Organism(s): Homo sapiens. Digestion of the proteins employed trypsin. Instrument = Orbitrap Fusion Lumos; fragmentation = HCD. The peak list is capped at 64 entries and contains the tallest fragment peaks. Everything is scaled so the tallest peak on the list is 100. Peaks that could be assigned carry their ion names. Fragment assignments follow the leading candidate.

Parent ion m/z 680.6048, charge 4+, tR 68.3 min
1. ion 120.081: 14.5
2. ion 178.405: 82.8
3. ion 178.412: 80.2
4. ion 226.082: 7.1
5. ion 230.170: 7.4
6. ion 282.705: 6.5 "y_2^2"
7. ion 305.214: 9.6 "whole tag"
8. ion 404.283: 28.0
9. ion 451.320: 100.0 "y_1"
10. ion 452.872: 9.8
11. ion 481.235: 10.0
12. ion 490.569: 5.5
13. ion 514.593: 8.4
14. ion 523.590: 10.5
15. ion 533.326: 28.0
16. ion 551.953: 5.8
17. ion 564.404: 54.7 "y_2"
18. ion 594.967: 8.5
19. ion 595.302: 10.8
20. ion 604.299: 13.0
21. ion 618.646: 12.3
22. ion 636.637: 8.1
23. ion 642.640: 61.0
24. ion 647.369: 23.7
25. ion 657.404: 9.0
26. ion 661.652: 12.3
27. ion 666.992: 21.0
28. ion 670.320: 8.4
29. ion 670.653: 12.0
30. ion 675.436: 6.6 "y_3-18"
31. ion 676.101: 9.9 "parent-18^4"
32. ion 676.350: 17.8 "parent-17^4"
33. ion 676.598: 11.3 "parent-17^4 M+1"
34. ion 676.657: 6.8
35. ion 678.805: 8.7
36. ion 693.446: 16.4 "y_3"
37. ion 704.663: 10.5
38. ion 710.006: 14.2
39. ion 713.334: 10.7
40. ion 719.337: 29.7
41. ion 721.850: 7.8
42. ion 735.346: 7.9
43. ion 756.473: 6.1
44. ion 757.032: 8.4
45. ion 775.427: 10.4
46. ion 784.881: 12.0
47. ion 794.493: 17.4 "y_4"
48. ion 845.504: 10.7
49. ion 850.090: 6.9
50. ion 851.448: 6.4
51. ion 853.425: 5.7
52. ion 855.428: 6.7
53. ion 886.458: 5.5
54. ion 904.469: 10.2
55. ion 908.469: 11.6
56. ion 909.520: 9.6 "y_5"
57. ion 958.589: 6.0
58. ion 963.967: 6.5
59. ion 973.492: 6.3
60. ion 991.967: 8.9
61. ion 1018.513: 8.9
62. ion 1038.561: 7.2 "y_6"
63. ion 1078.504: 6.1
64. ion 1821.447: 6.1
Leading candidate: WRVENQENVSNLVIEDTELK[TMTpro]
P(correct): 90%
Monoisotopic mass: 2718.4149 Da
Precursor error: -9.1 ppm
Matched intensity: 26%
Bond coverage: 6 of 19
Protein match: Adenylyl cyclase-associated protein 1 (CAP1, Q01518)